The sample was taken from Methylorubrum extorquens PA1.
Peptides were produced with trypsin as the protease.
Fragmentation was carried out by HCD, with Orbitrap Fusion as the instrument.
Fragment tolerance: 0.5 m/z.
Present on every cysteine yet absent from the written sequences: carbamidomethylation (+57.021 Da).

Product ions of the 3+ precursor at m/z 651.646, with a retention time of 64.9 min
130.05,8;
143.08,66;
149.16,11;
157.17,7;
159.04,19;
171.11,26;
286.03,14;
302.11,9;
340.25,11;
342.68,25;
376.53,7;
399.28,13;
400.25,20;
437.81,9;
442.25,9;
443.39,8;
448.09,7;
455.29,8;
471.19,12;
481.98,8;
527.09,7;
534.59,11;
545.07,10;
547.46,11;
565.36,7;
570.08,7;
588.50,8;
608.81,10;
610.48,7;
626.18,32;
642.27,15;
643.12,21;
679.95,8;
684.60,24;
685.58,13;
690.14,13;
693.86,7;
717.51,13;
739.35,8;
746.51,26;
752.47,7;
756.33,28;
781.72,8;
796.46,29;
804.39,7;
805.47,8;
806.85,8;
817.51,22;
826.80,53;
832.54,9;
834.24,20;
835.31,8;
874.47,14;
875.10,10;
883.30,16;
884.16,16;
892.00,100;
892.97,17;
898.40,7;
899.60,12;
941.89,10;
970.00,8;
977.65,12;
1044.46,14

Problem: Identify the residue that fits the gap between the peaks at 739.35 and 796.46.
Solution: A gap of 57.11 fits glycine (G), residue mass 57.02.

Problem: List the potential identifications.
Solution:
1) AVMCLREPSLGPCFGMK [99%]

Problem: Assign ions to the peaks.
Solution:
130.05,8 [y1-17];
143.08,66 [a2];
149.16,11 [?];
157.17,7 [?];
159.04,19 [?];
171.11,26 [b2];
286.03,14 [?];
302.11,9 [b3];
340.25,11 [?];
342.68,25 [?];
376.53,7 [?];
399.28,13 [?];
400.25,20 [?];
437.81,9 [?];
442.25,9 [?];
443.39,8 [?];
448.09,7 [?];
455.29,8 [y8^2+];
471.19,12 [?];
481.98,8 [?];
527.09,7 [?];
534.59,11 [?];
545.07,10 [?];
547.46,11 [y10^2+];
565.36,7 [?];
570.08,7 [?];
588.50,8 [?];
608.81,10 [?];
610.48,7 [?];
626.18,32 [?];
642.27,15 [y5];
643.12,21 [?];
679.95,8 [?];
684.60,24 [?];
685.58,13 [?];
690.14,13 [y12^2+];
693.86,7 [?];
717.51,13 [?];
739.35,8 [y6];
746.51,26 [y13^2+];
752.47,7 [?];
756.33,28 [?];
781.72,8 [?];
796.46,29 [y7];
804.39,7 [?];
805.47,8 [?];
806.85,8 [?];
817.51,22 [?];
826.80,53 [y14^2+];
832.54,9 [?];
834.24,20 [?];
835.31,8 [?];
874.47,14 [?];
875.10,10 [?];
883.30,16 [?];
884.16,16 [?];
892.00,100 [y15^2+];
892.97,17 [?];
898.40,7 [?];
899.60,12 [?];
941.89,10 [y16^2+];
970.00,8 [?];
977.65,12 [?];
1044.46,14 [b9]